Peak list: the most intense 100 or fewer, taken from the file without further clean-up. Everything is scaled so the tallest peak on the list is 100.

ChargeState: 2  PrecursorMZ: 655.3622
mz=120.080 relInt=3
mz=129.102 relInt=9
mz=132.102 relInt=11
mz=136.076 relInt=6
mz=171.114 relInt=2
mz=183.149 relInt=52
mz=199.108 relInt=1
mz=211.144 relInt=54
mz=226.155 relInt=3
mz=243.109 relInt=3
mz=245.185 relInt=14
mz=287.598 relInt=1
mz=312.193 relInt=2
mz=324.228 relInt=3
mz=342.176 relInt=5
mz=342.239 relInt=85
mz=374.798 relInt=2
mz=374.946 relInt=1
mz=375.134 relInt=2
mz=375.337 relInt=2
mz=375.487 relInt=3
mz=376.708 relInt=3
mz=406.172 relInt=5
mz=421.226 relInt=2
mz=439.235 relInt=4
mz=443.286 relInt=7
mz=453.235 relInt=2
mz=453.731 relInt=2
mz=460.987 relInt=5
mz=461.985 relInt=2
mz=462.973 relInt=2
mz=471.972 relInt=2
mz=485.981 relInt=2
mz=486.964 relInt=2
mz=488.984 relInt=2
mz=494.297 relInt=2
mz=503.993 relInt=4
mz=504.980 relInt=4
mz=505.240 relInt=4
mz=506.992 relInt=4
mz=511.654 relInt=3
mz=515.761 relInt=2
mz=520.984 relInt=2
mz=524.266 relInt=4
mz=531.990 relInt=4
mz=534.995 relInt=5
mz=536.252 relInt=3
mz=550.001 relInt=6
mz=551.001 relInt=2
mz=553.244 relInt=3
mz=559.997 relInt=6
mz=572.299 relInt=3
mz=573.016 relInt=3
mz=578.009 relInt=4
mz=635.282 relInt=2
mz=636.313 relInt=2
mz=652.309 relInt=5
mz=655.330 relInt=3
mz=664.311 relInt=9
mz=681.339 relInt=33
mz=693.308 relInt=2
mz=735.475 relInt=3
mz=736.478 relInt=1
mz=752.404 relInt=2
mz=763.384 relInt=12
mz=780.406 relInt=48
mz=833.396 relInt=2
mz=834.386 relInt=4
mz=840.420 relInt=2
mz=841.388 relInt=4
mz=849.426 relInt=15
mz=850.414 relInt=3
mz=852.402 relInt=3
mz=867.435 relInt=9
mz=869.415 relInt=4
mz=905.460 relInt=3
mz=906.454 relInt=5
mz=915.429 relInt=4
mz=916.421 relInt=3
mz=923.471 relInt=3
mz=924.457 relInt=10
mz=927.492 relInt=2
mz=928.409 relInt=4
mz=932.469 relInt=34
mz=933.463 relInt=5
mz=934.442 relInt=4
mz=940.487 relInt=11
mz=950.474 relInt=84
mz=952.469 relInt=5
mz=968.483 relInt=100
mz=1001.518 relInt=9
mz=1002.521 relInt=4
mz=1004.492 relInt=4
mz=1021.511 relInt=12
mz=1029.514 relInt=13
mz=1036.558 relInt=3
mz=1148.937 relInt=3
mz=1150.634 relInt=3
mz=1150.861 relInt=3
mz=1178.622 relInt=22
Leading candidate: KFYNQVSTPLL
Confidence: 99%
Modifications: none
Molecular formula: C62H96N14O17
Matched intensity: 70%
Cleavages seen: 7 of 10
Protein: Inter-alpha-trypsin inhibitor heavy chain H2 (ITIH2, P19823)
Position in protein: 488-498
Taxon: Homo sapiens
Observed mass: 1308.710 Da
Stretches of unproven order: K1-Y3, N4-Q5
Annotated peaks:
| m/z | ion |
|---|---|
| 120.08 | imm F |
| 132.10 | y1 |
| 136.08 | imm Y |
| 171.11 | int(TP-CO) |
| 183.15 | int(PL-CO) |
| 199.11 | int(TP) |
| 211.14 | int(PL) |
| 243.11 | int(NQ) |
| 245.19 | y2 |
| 312.19 | int(TPL) |
| 324.23 | y3-H2O |
| 342.18 | int(NQV) |
| 342.24 | y3 |
| 406.17 | int(YNQ) |
| 421.23 | b3-H2O |
| 439.24 | b3 |
| 443.29 | y4 |
| 505.24 | int(YNQV) |
| 524.27 | b9-H2O++ |
| 536.25 | b4-NH3 |
| 553.24 | int(FYNQ) |
| 664.31 | b5-NH3 |
| 681.34 | b5 |
| 763.38 | b6-NH3 |
| 780.41 | b6 |
| 849.43 | b7-H2O |
| 850.41 | b7-NH3 |
| 867.44 | b7 |
| 940.49 | a8 |
| 950.47 | b8-H2O |
| 968.48 | b8 |
| 1150.63 | a10 |
| 1178.62 | b10 |

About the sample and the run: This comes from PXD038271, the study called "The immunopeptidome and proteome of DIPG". Sample organism: Homo sapiens. No protease was added before measurement.